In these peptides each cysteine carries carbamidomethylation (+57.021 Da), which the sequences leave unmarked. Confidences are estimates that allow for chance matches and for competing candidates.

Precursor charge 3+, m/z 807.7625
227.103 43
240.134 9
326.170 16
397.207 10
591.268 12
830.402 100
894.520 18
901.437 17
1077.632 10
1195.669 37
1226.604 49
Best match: RTSHITVVLSTPEVAPAAAGDSNK - 0.60
Marked peaks:
830.40 → y9
1226.60 → y13
227.10 → int(PE)
1195.67 → b11
894.52 → b8
901.44 → y10
326.17 → int(PEV)
591.27 → y6
397.21 → int(PEVA)
240.13 → int(APA)

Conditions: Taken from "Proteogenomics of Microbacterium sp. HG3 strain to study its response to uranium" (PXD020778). The origin of the sample is Microbacterium sp. The proteins underwent trypsin digestion. Instrument | Q Exactive HF.